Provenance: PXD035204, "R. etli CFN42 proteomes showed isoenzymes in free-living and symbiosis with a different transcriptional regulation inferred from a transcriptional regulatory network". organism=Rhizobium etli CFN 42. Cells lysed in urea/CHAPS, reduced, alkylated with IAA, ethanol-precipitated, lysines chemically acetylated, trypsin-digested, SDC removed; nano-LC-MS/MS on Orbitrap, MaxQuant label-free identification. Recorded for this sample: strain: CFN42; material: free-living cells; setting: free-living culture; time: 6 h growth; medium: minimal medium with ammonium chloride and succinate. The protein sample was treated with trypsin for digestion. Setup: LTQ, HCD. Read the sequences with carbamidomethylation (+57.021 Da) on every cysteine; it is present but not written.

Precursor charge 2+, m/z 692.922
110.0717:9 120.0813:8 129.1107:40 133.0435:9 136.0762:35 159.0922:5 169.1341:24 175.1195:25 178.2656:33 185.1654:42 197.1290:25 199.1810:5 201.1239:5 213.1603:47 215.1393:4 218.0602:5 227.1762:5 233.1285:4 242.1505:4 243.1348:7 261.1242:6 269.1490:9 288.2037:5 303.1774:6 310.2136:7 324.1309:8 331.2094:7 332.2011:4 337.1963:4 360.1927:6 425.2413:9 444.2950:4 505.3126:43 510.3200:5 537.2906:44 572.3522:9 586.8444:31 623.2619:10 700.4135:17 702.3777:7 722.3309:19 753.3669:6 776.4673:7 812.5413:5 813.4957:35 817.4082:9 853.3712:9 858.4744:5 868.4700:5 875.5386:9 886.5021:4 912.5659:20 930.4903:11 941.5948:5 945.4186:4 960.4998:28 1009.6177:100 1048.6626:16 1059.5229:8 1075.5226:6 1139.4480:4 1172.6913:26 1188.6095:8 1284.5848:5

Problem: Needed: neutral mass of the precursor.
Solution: Mass (neutral) 1383.829 Da, computed as (m/z − 1.00728) × 2.

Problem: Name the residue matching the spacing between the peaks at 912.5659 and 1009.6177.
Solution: For a gap of 97.0518, the match is proline (P), with residue mass 97.0528.

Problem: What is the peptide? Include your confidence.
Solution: IVYPVLQQLGVR [99%]

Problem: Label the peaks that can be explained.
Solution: 1009.6177: y9; 213.1603: b2; 505.3126: y9++; 185.1654: a2; 813.4957: b7; 136.0762: immonium Y; 586.8444: y10++; 1172.6913: y10; 175.1195: y1; 197.1290: internal-PV; 169.1341: internal-PV-CO; 912.5659: y8; 700.4135: y6; 572.3522: b5; 331.2094: y3; 310.2136: internal-PVL; 261.1242: internal-YP; 360.1927: internal-VYP; 444.2950: y4; 242.1505: internal-LQ; 233.1285: internal-YP-CO

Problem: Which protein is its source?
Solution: Nodulation protein A (nodA, P24154), residues 107 to 118.